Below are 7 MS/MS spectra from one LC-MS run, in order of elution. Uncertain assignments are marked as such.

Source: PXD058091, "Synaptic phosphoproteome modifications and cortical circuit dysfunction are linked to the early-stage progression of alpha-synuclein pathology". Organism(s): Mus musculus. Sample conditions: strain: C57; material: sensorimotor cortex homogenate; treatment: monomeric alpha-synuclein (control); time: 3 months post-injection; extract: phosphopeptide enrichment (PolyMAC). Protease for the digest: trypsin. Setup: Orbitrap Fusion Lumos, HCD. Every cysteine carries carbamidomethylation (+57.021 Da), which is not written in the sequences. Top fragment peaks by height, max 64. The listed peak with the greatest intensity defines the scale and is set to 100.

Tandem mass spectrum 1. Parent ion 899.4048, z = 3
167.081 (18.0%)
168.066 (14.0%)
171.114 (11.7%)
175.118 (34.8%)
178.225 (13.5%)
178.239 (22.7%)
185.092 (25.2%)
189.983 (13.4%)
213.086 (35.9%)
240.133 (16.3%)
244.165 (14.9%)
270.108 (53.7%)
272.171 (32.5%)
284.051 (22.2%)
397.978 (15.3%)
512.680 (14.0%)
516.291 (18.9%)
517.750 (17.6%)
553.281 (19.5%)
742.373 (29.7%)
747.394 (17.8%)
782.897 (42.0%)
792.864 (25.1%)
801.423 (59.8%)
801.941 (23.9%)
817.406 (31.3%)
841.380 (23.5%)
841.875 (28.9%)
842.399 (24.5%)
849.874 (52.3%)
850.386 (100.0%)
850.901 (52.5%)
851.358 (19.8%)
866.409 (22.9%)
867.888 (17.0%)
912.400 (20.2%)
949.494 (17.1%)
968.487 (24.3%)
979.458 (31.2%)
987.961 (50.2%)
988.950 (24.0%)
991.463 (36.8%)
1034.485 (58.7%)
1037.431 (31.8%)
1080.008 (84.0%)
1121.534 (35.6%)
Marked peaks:
171.114 → b(2)
175.118 → y(1)
270.108 → int. GPD
516.291 → y(5)
742.373 → y(7)
782.897 → y(14)(2+)
817.406 → y(15)-H3PO4(2+)
850.386 → b(9)
866.409 → y(15)(2+)
968.487 → y(9)
987.961 → y(18)-H3PO4(2+)
1080.008 → y(20)-H3PO4(2+)
Peptide: VAGPDPSPEDS(ph)PNQRTPEPEAAQAR
How sure: 0.90
Modified residues: phosphorylation on S11 | Formula: C108H171N34O45P | Bond coverage: 8 of 24 | Protein: Ankyrin repeat domain-containing protein SOWAHB (Sowahb, Q8BZW2) | Order not shown by the fragments: V1-A2, G3-E9, P12-T16, P17-E18, P19-E20, A21-A24

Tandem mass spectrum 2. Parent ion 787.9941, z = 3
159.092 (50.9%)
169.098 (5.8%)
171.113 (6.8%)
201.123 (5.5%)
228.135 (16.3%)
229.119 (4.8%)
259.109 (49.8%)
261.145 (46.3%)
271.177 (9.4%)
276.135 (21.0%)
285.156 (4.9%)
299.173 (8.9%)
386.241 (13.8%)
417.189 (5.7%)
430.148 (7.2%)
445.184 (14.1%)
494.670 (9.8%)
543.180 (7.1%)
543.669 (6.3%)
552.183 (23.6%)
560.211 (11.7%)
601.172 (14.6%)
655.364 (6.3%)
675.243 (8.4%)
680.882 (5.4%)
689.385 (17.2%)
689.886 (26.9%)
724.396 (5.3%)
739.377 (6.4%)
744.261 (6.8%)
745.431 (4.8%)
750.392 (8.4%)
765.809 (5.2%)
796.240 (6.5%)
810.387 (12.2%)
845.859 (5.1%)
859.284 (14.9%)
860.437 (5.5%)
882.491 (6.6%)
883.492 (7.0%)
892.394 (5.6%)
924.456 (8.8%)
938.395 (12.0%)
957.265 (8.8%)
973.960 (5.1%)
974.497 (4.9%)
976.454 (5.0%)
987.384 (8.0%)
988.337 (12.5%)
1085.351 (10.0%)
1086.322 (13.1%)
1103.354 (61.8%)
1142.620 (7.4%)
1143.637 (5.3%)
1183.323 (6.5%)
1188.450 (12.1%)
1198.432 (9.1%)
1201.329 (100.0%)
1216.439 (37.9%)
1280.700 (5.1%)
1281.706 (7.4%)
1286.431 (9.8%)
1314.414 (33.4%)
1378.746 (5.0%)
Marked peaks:
159.092 → imm. W
276.135 → y(2)
810.387 → b(7)
938.395 → b(17)-H3PO4(2+)
976.454 → b(9)-H3PO4
987.384 → b(17)(2+)
Peptide: SNQTNHKPS(ph)PDQDEEEGIWA
How sure: 0.60

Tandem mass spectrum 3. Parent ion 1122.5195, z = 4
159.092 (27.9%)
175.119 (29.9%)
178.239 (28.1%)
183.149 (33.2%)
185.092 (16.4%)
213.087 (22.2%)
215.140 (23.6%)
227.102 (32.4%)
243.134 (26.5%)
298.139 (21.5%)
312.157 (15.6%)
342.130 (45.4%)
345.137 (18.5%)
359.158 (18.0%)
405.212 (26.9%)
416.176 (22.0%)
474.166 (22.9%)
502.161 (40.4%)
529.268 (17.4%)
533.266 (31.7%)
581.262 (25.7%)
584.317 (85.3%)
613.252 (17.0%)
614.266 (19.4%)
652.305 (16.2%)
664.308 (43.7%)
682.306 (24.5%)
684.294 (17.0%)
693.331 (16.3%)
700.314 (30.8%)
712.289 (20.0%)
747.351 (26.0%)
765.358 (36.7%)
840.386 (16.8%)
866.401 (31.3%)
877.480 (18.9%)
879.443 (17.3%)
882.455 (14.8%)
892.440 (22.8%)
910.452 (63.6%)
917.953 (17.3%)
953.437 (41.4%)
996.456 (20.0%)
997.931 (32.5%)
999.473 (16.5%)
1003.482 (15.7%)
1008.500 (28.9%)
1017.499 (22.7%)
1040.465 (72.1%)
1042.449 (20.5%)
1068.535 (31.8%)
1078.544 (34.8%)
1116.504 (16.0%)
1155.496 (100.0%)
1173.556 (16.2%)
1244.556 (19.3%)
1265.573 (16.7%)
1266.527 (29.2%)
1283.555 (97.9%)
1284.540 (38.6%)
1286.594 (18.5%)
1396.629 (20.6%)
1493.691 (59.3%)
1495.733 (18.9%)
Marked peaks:
175.119 → y(1)
185.092 → int. PS
215.140 → a(2)
227.102 → int. PE
243.134 → b(2)
342.130 → int. PED
359.158 → int. QTE
405.212 → y(3)
416.176 → int. TDQA
502.161 → int. PEDC
533.266 → y(4)
664.308 → y(5)
693.331 → b(13)-H2O(2+)
747.351 → y(13)(2+)
765.358 → y(6)
866.401 → y(7)
953.437 → y(8)
997.931 → y(17)(2+)
1040.465 → y(9)
1155.496 → y(10)
1266.527 → y(11)-NH3
1283.555 → y(11)
1286.594 → b(12)-H2O
1396.629 → y(12)
1493.691 → y(13)
Peptide: EIAS(ph)PSSPVKVEVTITDQALESMPEDCPIQDSSTTMQTER
How sure: 0.45
Other contenders: EIASPSS(ph)PVKVEVTITDQALESMPEDCPIQDSSTTMQTER (confidence 0.35); EIASPS(ph)SPVKVEVTITDQALESMPEDCPIQDSSTTMQTER (confidence 0.10)
Same sequence; the site is what is uncertain.
Protein: Ankyrin-2 (Ank2, Q8C8R3)

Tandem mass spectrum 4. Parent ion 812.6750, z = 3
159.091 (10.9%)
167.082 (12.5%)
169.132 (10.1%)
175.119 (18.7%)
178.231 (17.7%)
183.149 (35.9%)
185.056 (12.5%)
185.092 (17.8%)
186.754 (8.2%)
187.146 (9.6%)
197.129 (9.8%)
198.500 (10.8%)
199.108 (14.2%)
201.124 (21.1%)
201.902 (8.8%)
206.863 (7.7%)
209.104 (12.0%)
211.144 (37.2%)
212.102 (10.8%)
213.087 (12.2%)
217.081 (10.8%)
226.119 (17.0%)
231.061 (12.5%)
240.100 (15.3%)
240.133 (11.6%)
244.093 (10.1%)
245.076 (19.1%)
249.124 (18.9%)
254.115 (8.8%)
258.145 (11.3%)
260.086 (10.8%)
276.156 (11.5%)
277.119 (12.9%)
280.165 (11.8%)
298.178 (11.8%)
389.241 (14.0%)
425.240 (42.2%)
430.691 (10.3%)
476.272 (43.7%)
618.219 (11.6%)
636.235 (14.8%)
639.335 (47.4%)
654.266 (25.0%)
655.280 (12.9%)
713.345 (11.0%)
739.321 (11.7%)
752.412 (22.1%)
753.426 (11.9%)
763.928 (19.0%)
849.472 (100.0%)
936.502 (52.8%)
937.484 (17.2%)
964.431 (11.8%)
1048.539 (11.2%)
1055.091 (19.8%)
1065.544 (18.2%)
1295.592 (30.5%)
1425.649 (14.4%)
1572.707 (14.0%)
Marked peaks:
240.100 → b(3)-H2O
258.145 → y(2)-H2O
260.086 → int. SGD
276.156 → y(2)
280.165 → int. SPL-H2O
298.178 → int. SPL
389.241 → y(3)
425.240 → y(7)(2+)
476.272 → y(4)
639.335 → y(5)
752.412 → y(6)
849.472 → y(7)
936.502 → y(8)
1065.544 → y(9)
1295.592 → y(11)
Peptide: (ac)-ASGDDS(ph)PIFEDDESPLYSLEK
How sure: 0.80
Other contenders: (ac)-AS(ph)GDDSPIFEDDESPLYSLEK (confidence 0.10)
Same sequence; the site is what is uncertain.
Protein: Fas apoptotic inhibitory molecule 1 (Faim, D3Z3C1)

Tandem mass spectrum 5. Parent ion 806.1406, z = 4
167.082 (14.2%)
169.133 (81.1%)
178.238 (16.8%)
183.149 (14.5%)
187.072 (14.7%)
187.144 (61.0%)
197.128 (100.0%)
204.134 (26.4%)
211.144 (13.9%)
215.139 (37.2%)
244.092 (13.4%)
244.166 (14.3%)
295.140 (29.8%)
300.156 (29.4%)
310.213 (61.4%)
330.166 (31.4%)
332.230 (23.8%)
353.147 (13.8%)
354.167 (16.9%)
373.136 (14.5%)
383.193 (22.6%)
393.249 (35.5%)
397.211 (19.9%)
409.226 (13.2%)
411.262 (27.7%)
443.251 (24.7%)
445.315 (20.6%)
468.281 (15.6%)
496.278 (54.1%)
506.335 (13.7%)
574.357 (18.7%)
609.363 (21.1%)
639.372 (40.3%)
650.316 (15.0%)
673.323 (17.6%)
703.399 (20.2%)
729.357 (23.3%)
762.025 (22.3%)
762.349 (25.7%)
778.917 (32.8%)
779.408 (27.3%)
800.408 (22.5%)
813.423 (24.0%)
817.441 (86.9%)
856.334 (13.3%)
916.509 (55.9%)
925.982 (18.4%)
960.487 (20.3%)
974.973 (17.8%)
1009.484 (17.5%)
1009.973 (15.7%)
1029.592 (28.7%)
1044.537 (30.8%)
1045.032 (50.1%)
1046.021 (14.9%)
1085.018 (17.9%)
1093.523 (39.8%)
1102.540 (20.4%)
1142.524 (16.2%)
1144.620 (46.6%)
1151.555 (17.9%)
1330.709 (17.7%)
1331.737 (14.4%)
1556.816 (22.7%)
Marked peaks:
169.133 → int. PV-CO
183.149 → int. LP-CO
187.072 → b(2)
187.144 → int. IT-CO
197.128 → int. PV
204.134 → y(2)
211.144 → int. LP
215.139 → int. IT
244.092 → int. NE
300.156 → b(3)
310.213 → int. LPV
330.166 → int. TID
332.230 → y(3)
373.136 → int. NEE
397.211 → b(4)
409.226 → y(7)(2+)
411.262 → int. PVIT
443.251 → int. ITID
445.315 → y(4)
468.281 → a(5)
496.278 → b(5)
574.357 → y(5)
609.363 → b(6)
639.372 → int. PVITID
650.316 → y(17)(3+)
703.399 → y(6)
778.917 → y(14)(2+)
800.408 → y(7)-NH3
813.423 → y(15)-H3PO4(2+)
817.441 → y(7)
916.509 → y(8)
925.982 → y(17)-H3PO4(2+)
974.973 → y(17)(2+)
1009.484 → y(18)-H3PO4(2+)
1029.592 → y(9)
1093.523 → y(20)-H3PO4(2+)
1142.524 → y(20)(2+)
1144.620 → y(10)
1330.709 → y(12)
1556.816 → y(14)
Peptide: ADLPVITIDPAS(ph)PQS(ph)PESVDLVNEELKGK
How sure: 0.99
Modified residues: phosphorylation on S12 and phosphorylation on S15 | Formula: C134H223N33O54P2 | Bond coverage: 18 of 28 | Protein: Sodium/hydrogen exchanger 1 (Slc9a1, Q61165) | Order not shown by the fragments: A1-D2, T7-D9, P10-S12, P13-S15, P16-E17, S18-V19, G28-K29

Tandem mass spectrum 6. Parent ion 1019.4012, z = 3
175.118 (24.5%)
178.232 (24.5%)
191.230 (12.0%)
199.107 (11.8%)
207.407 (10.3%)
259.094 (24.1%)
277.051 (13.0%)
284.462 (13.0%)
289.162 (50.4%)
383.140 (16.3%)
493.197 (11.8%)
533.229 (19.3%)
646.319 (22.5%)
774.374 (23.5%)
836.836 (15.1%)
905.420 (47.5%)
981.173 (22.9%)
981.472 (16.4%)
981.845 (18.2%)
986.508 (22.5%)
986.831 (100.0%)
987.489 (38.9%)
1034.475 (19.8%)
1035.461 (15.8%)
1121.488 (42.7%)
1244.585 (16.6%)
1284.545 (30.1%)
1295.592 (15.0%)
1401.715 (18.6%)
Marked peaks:
175.118 → y(1)
289.162 → y(3)
533.229 → y(5)
646.319 → y(6)
774.374 → y(7)
905.420 → y(8)
1034.475 → y(9)
1121.488 → y(10)
1284.545 → y(11)
Peptide: GSDLS(ph)DIMEEDEEELYSEMQLEDGGR
How sure: 0.45
Other contenders: GS(ph)DLSDIMEEDEEELYSEMQLEDGGR (confidence 0.40)
Same sequence; the site is what is uncertain.
Protein: RIMS-binding protein 2 (Rimbp2, Q80U40)

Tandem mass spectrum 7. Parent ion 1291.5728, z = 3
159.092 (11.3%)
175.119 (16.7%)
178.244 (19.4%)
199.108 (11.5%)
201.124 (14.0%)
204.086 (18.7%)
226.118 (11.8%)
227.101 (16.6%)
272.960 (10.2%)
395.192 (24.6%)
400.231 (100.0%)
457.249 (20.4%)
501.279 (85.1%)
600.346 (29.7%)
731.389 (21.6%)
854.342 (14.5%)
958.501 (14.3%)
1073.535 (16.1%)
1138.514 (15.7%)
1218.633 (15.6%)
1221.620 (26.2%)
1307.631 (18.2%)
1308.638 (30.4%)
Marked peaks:
159.092 → imm. W
175.119 → y(1)
199.108 → int. PT
201.124 → int. VT
226.118 → int. PAG
400.231 → y(4)
501.279 → y(5)
600.346 → y(6)
731.389 → y(7)
958.501 → y(9)
1073.535 → y(10)
1307.631 → y(12)
Peptide: TDIPACEES(ph)PTPTLEEVCAWAQSFDNLMVTPAGR
How sure: 0.35
Other contenders: TDIPACEESPT(ph)PTLEEVCAWAQSFDNLMVTPAGR (confidence 0.15)
Same sequence; the site is what is uncertain.